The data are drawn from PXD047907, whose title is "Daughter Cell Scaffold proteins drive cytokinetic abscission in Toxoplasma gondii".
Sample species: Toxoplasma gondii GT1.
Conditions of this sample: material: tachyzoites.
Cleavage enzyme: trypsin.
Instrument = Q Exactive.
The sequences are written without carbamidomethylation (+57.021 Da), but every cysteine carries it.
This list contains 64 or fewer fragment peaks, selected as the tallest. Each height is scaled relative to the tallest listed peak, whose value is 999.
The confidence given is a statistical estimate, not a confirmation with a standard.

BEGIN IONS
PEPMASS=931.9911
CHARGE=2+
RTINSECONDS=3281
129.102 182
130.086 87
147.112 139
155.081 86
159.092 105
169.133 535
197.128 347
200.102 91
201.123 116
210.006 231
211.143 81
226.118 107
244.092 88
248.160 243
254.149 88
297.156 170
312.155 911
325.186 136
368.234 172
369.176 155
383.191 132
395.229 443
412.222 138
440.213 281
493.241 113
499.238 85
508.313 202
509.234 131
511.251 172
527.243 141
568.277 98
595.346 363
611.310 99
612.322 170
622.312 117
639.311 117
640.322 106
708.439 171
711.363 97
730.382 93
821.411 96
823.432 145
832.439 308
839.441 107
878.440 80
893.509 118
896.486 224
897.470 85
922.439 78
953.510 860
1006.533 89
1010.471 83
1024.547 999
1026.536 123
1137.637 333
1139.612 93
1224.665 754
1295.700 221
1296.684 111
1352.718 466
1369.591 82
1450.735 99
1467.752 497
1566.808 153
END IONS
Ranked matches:
- AGAPVDGASLAGGMLSIFTK	99%
Modified residues: none; Elemental formula: C82H135N21O26S; Precursor mass error: +3.7 ppm; Intensity explained: 80%; Backbone bonds with an ion: 16 of 19; Order not shown by the fragments: A1-A3, G13-M14
Peak identities: 129.10 y1-18; 130.09 y1-17; 147.11 y1; 169.13 internal PV-28; 197.13 internal PV; 200.10 b3; 201.12 internal SL; 226.12 internal GAP; 244.09 internal DGA; 248.16 y2; 297.16 b4; 312.16 internal PVD; 325.19 internal GAPV; 369.18 internal PVDG; 383.19 internal APVD; 395.23 y3; 440.21 internal PVDGA; 493.24 b6-18; 508.31 y4; 511.25 b6; 527.24 internal PVDGAS; 568.28 b7; 595.35 y5; 611.31 a8; 639.31 b8; 708.44 y6; 821.41 b10-18; 823.43 y17-18^2; 832.44 y17^2; 896.49 y8; 953.51 y9; 1006.53 y10-18; 1024.55 y10; 1137.64 y11; 1224.67 y12; 1295.70 y13; 1352.72 y14; 1450.74 b17-18; 1467.75 y15; 1566.81 y16